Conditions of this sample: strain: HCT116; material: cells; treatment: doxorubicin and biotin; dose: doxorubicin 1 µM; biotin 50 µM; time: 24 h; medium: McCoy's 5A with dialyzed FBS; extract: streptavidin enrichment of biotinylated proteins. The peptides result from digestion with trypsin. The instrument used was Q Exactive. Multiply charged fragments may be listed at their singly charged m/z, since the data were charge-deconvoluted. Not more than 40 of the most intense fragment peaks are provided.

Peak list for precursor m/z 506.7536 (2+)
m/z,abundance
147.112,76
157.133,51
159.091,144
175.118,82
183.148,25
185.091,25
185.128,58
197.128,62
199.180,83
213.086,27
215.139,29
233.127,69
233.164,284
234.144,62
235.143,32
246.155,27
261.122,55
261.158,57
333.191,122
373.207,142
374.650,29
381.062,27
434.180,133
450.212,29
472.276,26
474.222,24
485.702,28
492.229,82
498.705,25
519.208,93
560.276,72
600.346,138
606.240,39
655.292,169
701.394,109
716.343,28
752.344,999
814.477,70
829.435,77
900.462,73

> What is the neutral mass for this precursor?
1011.493 Da [(m/z − 1.00728) × 2].

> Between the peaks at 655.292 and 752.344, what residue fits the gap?
It works out to 97.052, which fits proline (P) (residue mass 97.053).

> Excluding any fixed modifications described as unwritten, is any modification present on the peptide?
No.

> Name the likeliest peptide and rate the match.
LFPYEESK - 99%

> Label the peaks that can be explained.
{"147.11": "y1", "233.13": "internal-PY-CO", "233.16": "a2", "234.14": "y2", "261.12": "internal-PY", "261.16": "b2", "450.21": "y7++", "474.22": "y4-H2O", "492.23": "y4", "519.21": "internal-PYEE", "606.24": "internal-PYEES", "655.29": "y5", "752.34": "y6"}

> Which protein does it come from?
Hepatoma-derived growth factor (HDGF, P51858), residues 63 to 70.